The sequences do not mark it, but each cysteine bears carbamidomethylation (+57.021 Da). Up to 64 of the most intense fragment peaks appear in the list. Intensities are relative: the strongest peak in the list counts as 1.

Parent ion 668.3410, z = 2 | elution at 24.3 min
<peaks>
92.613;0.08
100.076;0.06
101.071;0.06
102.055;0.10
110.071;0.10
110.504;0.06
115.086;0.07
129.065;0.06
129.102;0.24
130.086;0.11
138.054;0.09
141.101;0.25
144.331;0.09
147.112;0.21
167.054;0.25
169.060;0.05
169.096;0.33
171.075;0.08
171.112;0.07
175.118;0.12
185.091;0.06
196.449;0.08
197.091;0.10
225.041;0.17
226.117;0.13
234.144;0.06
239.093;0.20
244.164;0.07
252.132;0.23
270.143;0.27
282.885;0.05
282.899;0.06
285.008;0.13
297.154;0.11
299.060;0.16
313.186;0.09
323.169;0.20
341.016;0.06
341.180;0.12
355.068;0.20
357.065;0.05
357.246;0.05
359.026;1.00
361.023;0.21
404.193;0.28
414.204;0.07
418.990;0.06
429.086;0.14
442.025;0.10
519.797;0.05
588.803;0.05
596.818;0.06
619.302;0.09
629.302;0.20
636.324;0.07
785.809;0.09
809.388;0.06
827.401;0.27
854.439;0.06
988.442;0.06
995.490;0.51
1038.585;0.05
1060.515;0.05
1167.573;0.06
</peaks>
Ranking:
1) PATAPAPTPQPCK, confident
Mods: only the fixed ones | Elemental formula: C58H94N16O18S | Calculated monoisotopic mass: 1334.6653 Da | Backbone bonds with an ion: 7 of 12 | From protein: SH3 domain-containing protein 19-like (LOC115589915, A0A671TLS4) | Protein's organism: Sparus aurata | Order taken from the database: P1-A2, P5-A6, P7-T8, P9-Q10, P11-C12
Fragment annotation:
m/z 147.11: y1
m/z 404.19: y3
m/z 629.30: y5
m/z 827.40: y7
m/z 414.20: y7^2
m/z 995.49: y9
m/z 1167.57: y11
m/z 169.10: b2
m/z 270.14: b3
m/z 341.18: b4
m/z 129.10: y1-18
m/z 130.09: y1-17
m/z 809.39: y7-18
m/z 252.13: b3-18
m/z 323.17: b4-18
m/z 141.10: a2
m/z 313.19: a4
m/z 101.07: imm(Q)

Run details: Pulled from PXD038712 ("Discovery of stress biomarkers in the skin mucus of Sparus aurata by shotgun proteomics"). The sample derives from Sparus aurata. The sample: material: skin mucus; treatment: repeated net-handling. The peptides come from proteins digested with trypsin. Analysis was carried out on Q Exactive.